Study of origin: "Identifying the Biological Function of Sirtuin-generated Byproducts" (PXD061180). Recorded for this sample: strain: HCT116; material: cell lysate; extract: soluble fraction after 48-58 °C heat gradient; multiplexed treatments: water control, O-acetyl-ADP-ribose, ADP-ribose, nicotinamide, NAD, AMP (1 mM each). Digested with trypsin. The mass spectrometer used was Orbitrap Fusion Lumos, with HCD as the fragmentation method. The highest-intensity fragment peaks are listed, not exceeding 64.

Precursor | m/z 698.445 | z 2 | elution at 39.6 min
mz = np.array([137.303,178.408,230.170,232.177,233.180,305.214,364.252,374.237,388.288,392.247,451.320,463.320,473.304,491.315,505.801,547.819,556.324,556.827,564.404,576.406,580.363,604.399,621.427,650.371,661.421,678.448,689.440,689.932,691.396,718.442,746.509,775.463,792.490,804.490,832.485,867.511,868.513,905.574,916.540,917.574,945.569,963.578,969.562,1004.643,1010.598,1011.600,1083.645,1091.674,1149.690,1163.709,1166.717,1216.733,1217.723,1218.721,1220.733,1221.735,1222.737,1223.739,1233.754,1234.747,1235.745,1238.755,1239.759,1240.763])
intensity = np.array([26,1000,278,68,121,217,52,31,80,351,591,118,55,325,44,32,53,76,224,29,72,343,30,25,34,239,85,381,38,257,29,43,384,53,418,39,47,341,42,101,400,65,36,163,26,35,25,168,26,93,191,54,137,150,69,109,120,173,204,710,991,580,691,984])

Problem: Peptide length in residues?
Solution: 7 residues.

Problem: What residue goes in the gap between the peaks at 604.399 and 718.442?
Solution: It works out to 114.043, which fits asparagine (N) (residue mass 114.043).

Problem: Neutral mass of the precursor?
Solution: 1394.875 Da, the result of (m/z minus 1.00728) times 2.

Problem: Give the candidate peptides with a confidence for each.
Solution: [+304.2071]-SVLNNLK[+304.2071], 99%

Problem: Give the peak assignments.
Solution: y1 at 451.32, y2 at 564.40, y3 at 678.45, y4 at 792.49, y5 at 905.57, y6 at 1004.64, b1 at 392.25, b2 at 491.32, b3 at 604.40, b4 at 718.44, b5 at 832.49, b6 at 945.57, y3-17 at 661.42, y4-17 at 775.46, b2-18 at 473.30, a1 at 364.25, a2 at 463.32, a3 at 576.41, a5 at 804.49, a6 at 917.57, p-18^2 at 689.44, p-17^2 at 689.93, intact tag at 305.21

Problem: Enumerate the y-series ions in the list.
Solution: y1, y2, y3, y4, y5 and y6.

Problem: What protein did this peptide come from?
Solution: General transcription factor IIE subunit 1 (GTF2E1, P29083), residues 61 to 67.

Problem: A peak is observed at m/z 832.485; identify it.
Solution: m/z 832.485 = b5; the first 5 residues (SVLNN), charge 1+.